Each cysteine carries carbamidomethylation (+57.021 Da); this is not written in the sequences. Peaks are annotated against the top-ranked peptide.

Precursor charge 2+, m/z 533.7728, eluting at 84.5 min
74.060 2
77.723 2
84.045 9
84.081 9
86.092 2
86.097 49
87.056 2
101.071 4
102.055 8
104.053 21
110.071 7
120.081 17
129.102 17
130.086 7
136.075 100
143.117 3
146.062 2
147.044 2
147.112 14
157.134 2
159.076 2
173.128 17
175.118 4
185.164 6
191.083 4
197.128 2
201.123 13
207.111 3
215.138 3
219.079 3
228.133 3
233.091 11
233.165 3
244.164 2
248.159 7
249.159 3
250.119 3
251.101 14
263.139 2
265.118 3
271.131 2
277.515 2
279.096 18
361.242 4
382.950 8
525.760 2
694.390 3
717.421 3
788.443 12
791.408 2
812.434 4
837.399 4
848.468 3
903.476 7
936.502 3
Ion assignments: 147.112: y(1) +K, 248.159: y(2) +T, 361.242: y(3) +L, 788.443: y(7), 903.476: y(8) +D, 279.096: b(2) +YD, 129.102: y(1)-H2O, 130.086: y(1)-NH3, 251.101: a(2), 197.128: int LT-H2O, 215.138: int LT, 74.060: Imm-T, 84.045: Imm-E-H2O, 84.081: Imm-K-NH3, 86.097: Imm-L/I, 87.056: Imm-N, 102.055: Imm-E, 136.075: Imm-Y
Assignment: YDANELLTK
Reliability: confident, 99%
Other contenders: none
Modifications: none
Mass error: -3.0 ppm
Explained intensity: 61%
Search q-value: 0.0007
Observed mass: 1065.531 Da

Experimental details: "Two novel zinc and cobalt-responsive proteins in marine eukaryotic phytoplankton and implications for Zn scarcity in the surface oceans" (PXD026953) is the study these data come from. Recorded for this sample: organism: Thalassiosira pseudonana; strain: CCMP1335; material: whole cells; treatment: zinc added (no cobalt); time: log phase; medium: EDTA-buffered trace metal seawater medium. Enzymatic digestion was performed using trypsin. Spectra were acquired on Q Exactive.